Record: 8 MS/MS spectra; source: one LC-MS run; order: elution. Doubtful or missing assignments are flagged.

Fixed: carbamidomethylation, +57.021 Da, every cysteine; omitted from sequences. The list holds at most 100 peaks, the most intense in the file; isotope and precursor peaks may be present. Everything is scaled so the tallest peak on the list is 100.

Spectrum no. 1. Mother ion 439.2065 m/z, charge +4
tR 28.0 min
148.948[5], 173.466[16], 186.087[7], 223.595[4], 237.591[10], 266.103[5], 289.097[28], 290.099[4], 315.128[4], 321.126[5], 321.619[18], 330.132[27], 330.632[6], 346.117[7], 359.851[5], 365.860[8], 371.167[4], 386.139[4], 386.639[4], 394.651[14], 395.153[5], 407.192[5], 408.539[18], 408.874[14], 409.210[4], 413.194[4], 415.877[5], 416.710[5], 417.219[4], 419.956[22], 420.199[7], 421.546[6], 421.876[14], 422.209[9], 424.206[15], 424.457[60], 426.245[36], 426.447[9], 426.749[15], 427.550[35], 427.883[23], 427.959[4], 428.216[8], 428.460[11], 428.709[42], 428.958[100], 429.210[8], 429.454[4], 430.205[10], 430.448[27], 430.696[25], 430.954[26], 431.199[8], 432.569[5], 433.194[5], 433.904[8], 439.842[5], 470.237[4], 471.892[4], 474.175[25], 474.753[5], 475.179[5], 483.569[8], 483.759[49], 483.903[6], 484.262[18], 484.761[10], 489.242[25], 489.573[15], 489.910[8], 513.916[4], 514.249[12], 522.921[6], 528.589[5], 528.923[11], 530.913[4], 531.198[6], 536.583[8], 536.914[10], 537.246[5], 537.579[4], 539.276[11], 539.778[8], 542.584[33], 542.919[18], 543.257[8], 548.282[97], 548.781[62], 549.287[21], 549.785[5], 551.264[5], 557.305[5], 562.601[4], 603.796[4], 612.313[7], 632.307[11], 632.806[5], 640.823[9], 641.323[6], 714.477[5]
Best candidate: GACGQGQEDPNSLRHK
Probability correct: 99%
Alternative assignments: none found
Backbone bonds with an ion: 8 of 15
Species: Mus musculus
Observed mass: 1752.797 Da
Peak assignments: 426.245 = y7++ | 483.759 = y8++ | 548.282 = y9++ | 365.860 = y9+++ | 612.313 = y10++ | 408.539 = y10+++ | 640.823 = y11++ | 427.550 = y11+++ | 470.237 = y12+++ | 489.242 = y13+++ | 542.584 = y14+++ | 407.192 = y14++++ | 289.097 = b3 | 346.117 = b4 | 474.175 = b5 | 531.198 = b6 | 474.753 = y8-H2O++ | 539.276 = y9-H2O++ | 603.796 = y10-NH3++ | 632.307 = y11-NH3++ | 315.128 = internal GQE | 371.167 = internal GQGQ | 290.099 = b3 isotope | 408.874 = y10+++ isotope | 409.210 = y10+++ 2nd isotope | 426.749 = y7++ isotope | 427.883 = y11+++ isotope | 428.216 = y11+++ 2nd isotope | 475.179 = b5 isotope | 484.262 = y8++ isotope | 484.761 = y8++ 2nd isotope | 489.573 = y13+++ isotope | 489.910 = y13+++ 2nd isotope | 539.778 = y9-H2O++ isotope | 542.919 = y14+++ isotope | 543.257 = y14+++ 2nd isotope | 548.781 = y9++ isotope | 549.287 = y9++ 2nd isotope | 549.785 = y9++ 3rd isotope | 632.806 = y11-NH3++ isotope | 641.323 = y11++ isotope

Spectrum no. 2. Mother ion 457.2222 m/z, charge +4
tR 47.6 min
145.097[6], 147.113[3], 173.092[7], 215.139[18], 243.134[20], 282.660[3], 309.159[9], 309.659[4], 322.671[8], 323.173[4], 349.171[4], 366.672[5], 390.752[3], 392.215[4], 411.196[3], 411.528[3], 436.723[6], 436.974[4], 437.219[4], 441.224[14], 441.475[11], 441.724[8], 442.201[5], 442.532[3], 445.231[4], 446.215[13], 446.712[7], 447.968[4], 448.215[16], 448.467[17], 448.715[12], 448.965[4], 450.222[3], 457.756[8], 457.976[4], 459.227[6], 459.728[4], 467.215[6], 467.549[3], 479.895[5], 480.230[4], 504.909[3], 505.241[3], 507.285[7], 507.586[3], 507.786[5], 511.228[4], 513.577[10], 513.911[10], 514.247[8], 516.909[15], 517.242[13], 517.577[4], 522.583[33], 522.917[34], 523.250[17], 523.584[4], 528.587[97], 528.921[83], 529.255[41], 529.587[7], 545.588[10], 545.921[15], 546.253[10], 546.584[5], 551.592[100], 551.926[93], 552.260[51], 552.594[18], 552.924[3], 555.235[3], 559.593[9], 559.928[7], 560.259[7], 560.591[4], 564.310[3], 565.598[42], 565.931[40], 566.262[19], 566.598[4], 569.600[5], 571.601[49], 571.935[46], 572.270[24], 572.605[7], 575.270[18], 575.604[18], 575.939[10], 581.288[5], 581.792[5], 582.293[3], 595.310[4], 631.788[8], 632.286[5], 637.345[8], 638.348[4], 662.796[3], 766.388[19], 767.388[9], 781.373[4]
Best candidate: LEAIHTDHQGEM[Oxidation]TSLK
Probability correct: 99%
Alternative assignments: none found
Backbone bonds with an ion: 9 of 15
Species: Mus musculus
Observed mass: 1824.860 Da
Peak assignments: 147.113 = y1 | 595.310 = y5 | 781.373 = y7 | 631.788 = y11++ | 467.215 = y12+++ | 504.909 = y13+++ | 528.587 = y14+++ | 571.601 = y15+++ | 243.134 = b2 | 564.310 = b5 | 282.660 = b5++ | 459.227 = b8++ | 349.171 = b9+++ | 411.196 = b11+++ | 446.215 = y8-H2O++ | 450.222 = b8-H2O++ | 215.139 = a2 | 441.224 = parent-CH4SO++++ | 411.528 = b11+++ isotope | 441.475 = parent-CH4SO++++ isotope | 441.724 = parent-CH4SO++++ 2nd isotope | 446.712 = y8-H2O++ isotope | 459.728 = b8++ isotope | 467.549 = y12+++ isotope | 505.241 = y13+++ isotope | 528.921 = y14+++ isotope | 529.255 = y14+++ 2nd isotope | 529.587 = y14+++ 3rd isotope | 571.935 = y15+++ isotope | 572.270 = y15+++ 2nd isotope | 572.605 = y15+++ 3rd isotope | 632.286 = y11++ isotope

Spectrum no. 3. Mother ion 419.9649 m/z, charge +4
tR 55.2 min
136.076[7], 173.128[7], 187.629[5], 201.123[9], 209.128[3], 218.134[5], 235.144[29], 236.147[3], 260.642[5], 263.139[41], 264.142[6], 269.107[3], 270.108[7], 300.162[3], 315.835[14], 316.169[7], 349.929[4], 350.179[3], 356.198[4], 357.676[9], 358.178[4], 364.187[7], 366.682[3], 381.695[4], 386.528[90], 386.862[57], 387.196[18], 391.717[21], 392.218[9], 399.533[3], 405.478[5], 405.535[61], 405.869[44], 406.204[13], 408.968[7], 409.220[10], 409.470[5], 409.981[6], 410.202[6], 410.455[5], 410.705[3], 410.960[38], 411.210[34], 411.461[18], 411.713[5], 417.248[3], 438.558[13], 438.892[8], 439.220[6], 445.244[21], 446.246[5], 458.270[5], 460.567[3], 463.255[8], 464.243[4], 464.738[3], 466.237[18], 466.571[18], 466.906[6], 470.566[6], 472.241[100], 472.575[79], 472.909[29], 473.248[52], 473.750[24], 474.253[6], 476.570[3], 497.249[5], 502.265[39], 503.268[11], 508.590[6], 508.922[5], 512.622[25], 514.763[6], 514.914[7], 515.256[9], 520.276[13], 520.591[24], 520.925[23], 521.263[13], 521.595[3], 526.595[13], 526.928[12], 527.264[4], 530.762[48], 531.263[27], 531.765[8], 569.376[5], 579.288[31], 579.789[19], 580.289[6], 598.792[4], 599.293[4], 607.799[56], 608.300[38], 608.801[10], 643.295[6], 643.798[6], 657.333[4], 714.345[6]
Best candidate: VYTVGPDYAHAEARK
Probability correct: 99%
Alternative assignments: none found
Backbone bonds with an ion: 10 of 14
Observed mass: 1675.830 Da
Peak assignments: 187.629 = y3++ | 356.198 = y6++ | 391.717 = y7++ | 315.835 = y8+++ | 530.762 = y9++ | 579.288 = y10++ | 386.528 = y10+++ | 607.799 = y11++ | 405.535 = y11+++ | 657.333 = y12++ | 438.558 = y12+++ | 472.241 = y13+++ | 526.595 = y14+++ | 263.139 = b2 | 364.187 = b3 | 463.255 = b4 | 520.276 = b5 | 464.243 = y8-H2O++ | 464.738 = y8-NH3++ | 598.792 = y11-H2O++ | 445.244 = b4-H2O | 502.265 = b5-H2O | 714.345 = b7-H2O | 643.295 = b12-H2O++ | 235.144 = a2 | 173.128 = internal TV-CO | 201.123 = internal TV | 270.108 = internal GPD | 136.076 = imm Y | 236.147 = a2 isotope | 264.142 = b2 isotope | 316.169 = y8+++ isotope | 386.862 = y10+++ isotope | 387.196 = y10+++ 2nd isotope | 392.218 = y7++ isotope | 405.869 = y11+++ isotope | 406.204 = y11+++ 2nd isotope | 438.892 = y12+++ isotope | 446.246 = b4-H2O isotope | 472.575 = y13+++ isotope | 472.909 = y13+++ 2nd isotope | 503.268 = b5-H2O isotope | 526.928 = y14+++ isotope | 527.264 = y14+++ 2nd isotope | 531.263 = y9++ isotope | 531.765 = y9++ 2nd isotope | 579.789 = y10++ isotope | 580.289 = y10++ 2nd isotope | 599.293 = y11-H2O++ isotope | 608.300 = y11++ isotope | 608.801 = y11++ 2nd isotope | 643.798 = b12-H2O++ isotope

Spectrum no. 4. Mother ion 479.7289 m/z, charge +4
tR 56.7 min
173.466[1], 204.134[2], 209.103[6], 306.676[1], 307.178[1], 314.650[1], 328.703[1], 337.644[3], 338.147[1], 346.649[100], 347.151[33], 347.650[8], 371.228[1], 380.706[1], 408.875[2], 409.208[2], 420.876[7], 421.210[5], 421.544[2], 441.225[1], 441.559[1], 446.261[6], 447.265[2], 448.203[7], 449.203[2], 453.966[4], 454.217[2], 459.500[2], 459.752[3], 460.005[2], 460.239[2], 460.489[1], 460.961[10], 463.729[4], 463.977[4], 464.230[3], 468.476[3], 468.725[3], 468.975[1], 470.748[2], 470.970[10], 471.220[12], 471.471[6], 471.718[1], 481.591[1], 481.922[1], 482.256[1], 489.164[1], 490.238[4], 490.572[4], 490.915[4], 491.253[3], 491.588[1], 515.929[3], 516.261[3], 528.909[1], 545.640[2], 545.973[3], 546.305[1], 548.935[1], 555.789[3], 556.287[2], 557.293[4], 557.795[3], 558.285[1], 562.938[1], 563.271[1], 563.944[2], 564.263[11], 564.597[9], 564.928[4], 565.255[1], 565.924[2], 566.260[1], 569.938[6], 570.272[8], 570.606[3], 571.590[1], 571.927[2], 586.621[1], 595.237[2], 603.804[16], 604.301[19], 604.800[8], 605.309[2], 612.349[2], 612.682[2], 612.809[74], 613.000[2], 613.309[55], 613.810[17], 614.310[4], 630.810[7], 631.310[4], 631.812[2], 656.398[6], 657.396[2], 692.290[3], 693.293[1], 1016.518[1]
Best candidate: AHPGPVVHISDNPM[Oxidation]DEGK
Probability correct: 90%
Alternative assignments: none found
Backbone bonds with an ion: 6 of 17
Species: Mus musculus
Observed mass: 1914.886 Da
Peak assignments: 204.134 = y2 | 448.203 = y4 | 595.237 = y5 | 692.290 = y6 | 346.649 = y6++ | 569.938 = y16+++ | 209.103 = b2 | 555.789 = b11++ | 612.809 = b12++ | 408.875 = b12+++ | 441.225 = b13+++ | 490.238 = b14+++ | 571.590 = b16+++ | 314.650 = y6-CH4SO++ | 337.644 = y6-H2O++ | 603.804 = b12-H2O++ | 604.301 = b12-NH3++ | 463.729 = parent-CH4SO++++ | 489.164 = internal PM[Oxidation]DE | 338.147 = y6-H2O++ isotope | 347.151 = y6++ isotope | 347.650 = y6++ 2nd isotope | 409.208 = b12+++ isotope | 441.559 = b13+++ isotope | 449.203 = y4 isotope | 463.977 = parent-CH4SO++++ isotope | 464.230 = parent-CH4SO++++ 2nd isotope | 490.572 = b14+++ isotope | 556.287 = b11++ isotope | 570.272 = y16+++ isotope | 570.606 = y16+++ 2nd isotope | 571.927 = b16+++ isotope | 604.800 = b12-NH3++ isotope | 613.309 = b12++ isotope | 613.810 = b12++ 2nd isotope | 614.310 = b12++ 3rd isotope | 693.293 = y6 isotope

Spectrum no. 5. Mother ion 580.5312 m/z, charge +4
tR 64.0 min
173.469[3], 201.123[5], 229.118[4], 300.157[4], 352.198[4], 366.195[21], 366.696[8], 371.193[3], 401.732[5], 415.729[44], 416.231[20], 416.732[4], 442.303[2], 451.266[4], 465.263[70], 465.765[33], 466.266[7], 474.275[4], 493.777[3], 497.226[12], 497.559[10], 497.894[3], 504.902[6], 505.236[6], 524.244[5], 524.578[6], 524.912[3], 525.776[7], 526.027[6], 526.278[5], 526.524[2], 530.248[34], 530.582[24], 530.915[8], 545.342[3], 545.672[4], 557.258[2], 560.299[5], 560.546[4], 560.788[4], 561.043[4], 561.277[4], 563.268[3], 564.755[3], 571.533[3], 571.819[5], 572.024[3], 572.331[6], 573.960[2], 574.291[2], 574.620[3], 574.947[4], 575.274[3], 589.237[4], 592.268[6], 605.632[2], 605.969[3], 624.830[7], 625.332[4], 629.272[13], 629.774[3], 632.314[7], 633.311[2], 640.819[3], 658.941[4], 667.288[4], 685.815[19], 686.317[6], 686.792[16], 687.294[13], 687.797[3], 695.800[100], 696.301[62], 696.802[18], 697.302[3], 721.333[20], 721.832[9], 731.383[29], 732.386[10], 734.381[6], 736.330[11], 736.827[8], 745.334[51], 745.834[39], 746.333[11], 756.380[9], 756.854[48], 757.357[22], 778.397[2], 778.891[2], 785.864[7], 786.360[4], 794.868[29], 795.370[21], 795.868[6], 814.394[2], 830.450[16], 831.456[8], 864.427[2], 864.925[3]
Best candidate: ARFGEAVVVGRPGSGDGDSDQSR
Probability correct: 99%
Alternative assignments: none found
Backbone bonds with an ion: 10 of 22
Species: Mus musculus
Observed mass: 2318.096 Da
Peak assignments: 592.268 = y5 | 589.237 = y12++ | 667.288 = y13++ | 695.800 = y14++ | 745.334 = y15++ | 497.226 = y15+++ | 794.868 = y16++ | 530.248 = y16+++ | 563.268 = y17+++ | 561.277 = b5 | 632.314 = b6 | 731.383 = b7 | 366.195 = b7++ | 830.450 = b8 | 415.729 = b8++ | 465.263 = b9++ | 493.777 = b10++ | 571.819 = b11++ | 778.397 = b16++ | 864.427 = b18++ | 605.632 = b19+++ | 686.792 = y14-H2O++ | 736.330 = y15-H2O++ | 785.864 = y16-H2O++ | 300.157 = internal EAV | 366.696 = b7++ isotope | 416.231 = b8++ isotope | 416.732 = b8++ 2nd isotope | 465.765 = b9++ isotope | 466.266 = b9++ 2nd isotope | 497.559 = y15+++ isotope | 497.894 = y15+++ 2nd isotope | 530.582 = y16+++ isotope | 530.915 = y16+++ 2nd isotope | 605.969 = b19+++ isotope | 687.294 = y14-H2O++ isotope | 687.797 = y14-H2O++ 2nd isotope | 696.301 = y14++ isotope | 696.802 = y14++ 2nd isotope | 697.302 = y14++ 3rd isotope | 732.386 = b7 isotope | 736.827 = y15-H2O++ isotope | 745.834 = y15++ isotope | 746.333 = y15++ 2nd isotope | 786.360 = y16-H2O++ isotope | 795.370 = y16++ isotope | 795.868 = y16++ 2nd isotope | 831.456 = b8 isotope | 864.925 = b18++ isotope

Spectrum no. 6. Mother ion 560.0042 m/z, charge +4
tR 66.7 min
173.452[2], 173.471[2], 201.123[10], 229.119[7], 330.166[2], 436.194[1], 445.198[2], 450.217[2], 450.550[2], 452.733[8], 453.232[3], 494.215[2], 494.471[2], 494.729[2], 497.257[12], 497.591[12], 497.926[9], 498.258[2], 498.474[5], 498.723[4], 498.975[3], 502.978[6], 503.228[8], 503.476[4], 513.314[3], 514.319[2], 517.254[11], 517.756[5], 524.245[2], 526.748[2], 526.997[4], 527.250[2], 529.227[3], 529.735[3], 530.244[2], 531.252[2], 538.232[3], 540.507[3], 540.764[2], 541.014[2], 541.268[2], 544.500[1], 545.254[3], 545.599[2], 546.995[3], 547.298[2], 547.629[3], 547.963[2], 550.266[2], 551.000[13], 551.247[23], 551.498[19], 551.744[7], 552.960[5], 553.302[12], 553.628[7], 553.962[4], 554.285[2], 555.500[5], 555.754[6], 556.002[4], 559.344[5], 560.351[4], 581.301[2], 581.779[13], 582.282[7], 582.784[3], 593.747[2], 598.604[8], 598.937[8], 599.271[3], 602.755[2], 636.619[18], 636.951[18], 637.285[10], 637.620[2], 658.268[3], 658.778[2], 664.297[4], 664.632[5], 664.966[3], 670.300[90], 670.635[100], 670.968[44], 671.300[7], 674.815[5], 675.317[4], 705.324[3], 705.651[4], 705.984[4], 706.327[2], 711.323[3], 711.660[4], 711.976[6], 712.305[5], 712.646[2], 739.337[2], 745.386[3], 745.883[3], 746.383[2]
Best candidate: DLTNCREWEESRSAEAQR
Probability correct: 99%
Alternative assignments: none found
Backbone bonds with an ion: 9 of 17
Species: Mus musculus
Observed mass: 2235.988 Da
Peak assignments: 452.733 = y8++ | 517.254 = y9++ | 581.779 = y10++ | 674.815 = y11++ | 450.217 = y11+++ | 739.337 = y12++ | 598.604 = y14+++ | 636.619 = y15+++ | 670.300 = y16+++ | 502.978 = y16++++ | 531.252 = y17++++ | 229.119 = b2 | 330.166 = b3 | 445.198 = b7++ | 538.232 = b8++ | 602.755 = b9++ | 436.194 = b7-H2O++ | 529.227 = b8-H2O++ | 593.747 = b9-H2O++ | 658.268 = b10-H2O++ | 201.123 = a2 | 555.500 = parent-H2O++++ | 555.754 = parent-NH3++++ | 450.550 = y11+++ isotope | 453.232 = y8++ isotope | 503.228 = y16++++ isotope | 503.476 = y16++++ 2nd isotope | 517.756 = y9++ isotope | 556.002 = parent-NH3++++ isotope | 582.282 = y10++ isotope | 582.784 = y10++ 2nd isotope | 598.937 = y14+++ isotope | 599.271 = y14+++ 2nd isotope | 636.951 = y15+++ isotope | 637.285 = y15+++ 2nd isotope | 637.620 = y15+++ 3rd isotope | 670.635 = y16+++ isotope | 670.968 = y16+++ 2nd isotope | 671.300 = y16+++ 3rd isotope | 675.317 = y11++ isotope

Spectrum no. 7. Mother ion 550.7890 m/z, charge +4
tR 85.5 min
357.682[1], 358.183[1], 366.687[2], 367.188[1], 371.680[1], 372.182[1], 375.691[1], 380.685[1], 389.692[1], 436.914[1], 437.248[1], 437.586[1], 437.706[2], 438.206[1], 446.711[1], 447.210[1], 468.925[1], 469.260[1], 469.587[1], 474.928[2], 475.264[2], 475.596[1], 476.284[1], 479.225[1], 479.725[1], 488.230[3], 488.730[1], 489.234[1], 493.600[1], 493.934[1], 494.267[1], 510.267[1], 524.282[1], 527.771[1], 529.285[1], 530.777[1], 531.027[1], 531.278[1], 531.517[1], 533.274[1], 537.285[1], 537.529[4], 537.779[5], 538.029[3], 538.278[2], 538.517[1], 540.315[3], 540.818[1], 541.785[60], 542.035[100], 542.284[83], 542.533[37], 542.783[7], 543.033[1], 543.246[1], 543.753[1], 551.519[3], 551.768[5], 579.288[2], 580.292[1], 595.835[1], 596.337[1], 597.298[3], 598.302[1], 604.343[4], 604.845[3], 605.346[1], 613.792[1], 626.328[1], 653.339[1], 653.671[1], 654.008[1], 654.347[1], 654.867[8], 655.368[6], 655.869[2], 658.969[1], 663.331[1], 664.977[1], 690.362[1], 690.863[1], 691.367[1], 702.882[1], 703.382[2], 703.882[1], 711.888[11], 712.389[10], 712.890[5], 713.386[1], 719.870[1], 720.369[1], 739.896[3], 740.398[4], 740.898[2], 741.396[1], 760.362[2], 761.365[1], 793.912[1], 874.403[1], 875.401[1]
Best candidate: ELRESYNTQQLALEQLHK
Probability correct: 60%
Alternative assignments: none found
Observed mass: 2199.127 Da
Peak assignments: 476.284 = y8++ | 540.315 = y9++ | 604.343 = y10++ | 654.867 = y11++ | 436.914 = y11+++ | 711.888 = y12++ | 474.928 = y12+++ | 529.285 = y13+++ | 653.339 = y16+++ | 389.692 = b6++ | 446.711 = b7++ | 595.835 = y10-NH3++ | 702.882 = y12-H2O++ | 703.382 = y12-NH3++ | 510.267 = b4-H2O | 597.298 = b5-H2O | 760.362 = b6-H2O | 380.685 = b6-H2O++ | 874.403 = b7-H2O | 437.706 = b7-H2O++ | 488.230 = b8-H2O++ | 437.248 = y11+++ isotope | 437.586 = y11+++ 2nd isotope | 438.206 = b7-H2O++ isotope | 447.210 = b7++ isotope | 475.264 = y12+++ isotope | 475.596 = y12+++ 2nd isotope | 488.730 = b8-H2O++ isotope | 489.234 = b8-H2O++ 2nd isotope | 540.818 = y9++ isotope | 596.337 = y10-NH3++ isotope | 598.302 = b5-H2O isotope | 604.845 = y10++ isotope | 605.346 = y10++ 2nd isotope | 653.671 = y16+++ isotope | 654.008 = y16+++ 2nd isotope | 654.347 = y16+++ 3rd isotope | 655.368 = y11++ isotope | 655.869 = y11++ 2nd isotope | 703.882 = y12-NH3++ isotope | 712.389 = y12++ isotope | 712.890 = y12++ 2nd isotope | 713.386 = y12++ 3rd isotope | 761.365 = b6-H2O isotope | 875.401 = b7-H2O isotope

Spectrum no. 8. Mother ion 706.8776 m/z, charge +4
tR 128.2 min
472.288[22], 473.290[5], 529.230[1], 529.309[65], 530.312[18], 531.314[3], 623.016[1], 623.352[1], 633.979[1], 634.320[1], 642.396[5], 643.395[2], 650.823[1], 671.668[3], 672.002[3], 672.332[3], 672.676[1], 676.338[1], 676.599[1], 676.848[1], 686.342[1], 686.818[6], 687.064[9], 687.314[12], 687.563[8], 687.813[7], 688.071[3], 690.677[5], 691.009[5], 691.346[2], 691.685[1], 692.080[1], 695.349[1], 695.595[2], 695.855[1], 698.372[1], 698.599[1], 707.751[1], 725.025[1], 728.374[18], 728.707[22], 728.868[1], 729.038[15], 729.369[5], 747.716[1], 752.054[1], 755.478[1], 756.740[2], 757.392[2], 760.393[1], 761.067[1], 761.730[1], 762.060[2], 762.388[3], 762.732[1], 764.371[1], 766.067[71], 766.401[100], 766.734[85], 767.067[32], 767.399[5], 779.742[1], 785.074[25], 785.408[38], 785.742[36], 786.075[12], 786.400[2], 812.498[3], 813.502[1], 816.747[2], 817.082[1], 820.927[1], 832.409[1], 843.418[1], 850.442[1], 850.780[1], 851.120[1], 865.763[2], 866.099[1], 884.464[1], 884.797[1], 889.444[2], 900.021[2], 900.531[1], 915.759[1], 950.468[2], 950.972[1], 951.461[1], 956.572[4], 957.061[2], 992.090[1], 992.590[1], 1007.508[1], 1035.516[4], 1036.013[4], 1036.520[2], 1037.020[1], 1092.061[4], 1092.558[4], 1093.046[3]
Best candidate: GNPEPSVHCARPEGGAVLALGLLGPVTR
Probability correct: 90%
Alternative assignments: none found
Backbone bonds with an ion: 7 of 27
Species: Mus musculus
Observed mass: 2823.481 Da
Peak assignments: 472.288 = y4 | 529.309 = y5 | 642.396 = y6 | 755.478 = y7 | 812.498 = y8 | 950.468 = b19++ | 633.979 = b19+++ | 671.668 = b20+++ | 1035.516 = b21++ | 690.677 = b21+++ | 1092.061 = b22++ | 728.374 = b22+++ | 766.067 = b23+++ | 785.074 = b24+++ | 850.442 = b26+++ | 473.290 = y4 isotope | 530.312 = y5 isotope | 531.314 = y5 2nd isotope | 643.395 = y6 isotope | 672.002 = b20+++ isotope | 672.332 = b20+++ 2nd isotope | 691.009 = b21+++ isotope | 691.346 = b21+++ 2nd isotope | 691.685 = b21+++ 3rd isotope | 728.707 = b22+++ isotope | 729.038 = b22+++ 2nd isotope | 729.369 = b22+++ 3rd isotope | 766.401 = b23+++ isotope | 766.734 = b23+++ 2nd isotope | 767.067 = b23+++ 3rd isotope | 785.408 = b24+++ isotope | 785.742 = b24+++ 2nd isotope | 786.075 = b24+++ 3rd isotope | 813.502 = y8 isotope | 850.780 = b26+++ isotope | 851.120 = b26+++ 2nd isotope | 950.972 = b19++ isotope | 1036.013 = b21++ isotope | 1036.520 = b21++ 2nd isotope | 1037.020 = b21++ 3rd isotope | 1092.558 = b22++ isotope

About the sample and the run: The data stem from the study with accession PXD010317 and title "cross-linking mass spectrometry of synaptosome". The specimen is from Mus musculus. Synaptosomes/microsomes isolated by sucrose-gradient centrifugation, cross-linked with 1 mM DSSO, reduced, alkylated, Lys-C/trypsin digested, SCX fractionated; C18 reversed-phase LC on Orbitrap with CID-MS2-MS3-ETD-MS2 acquisition. Digestion enzyme: trypsin. Measured on LTQ Orbitrap Elite (CID).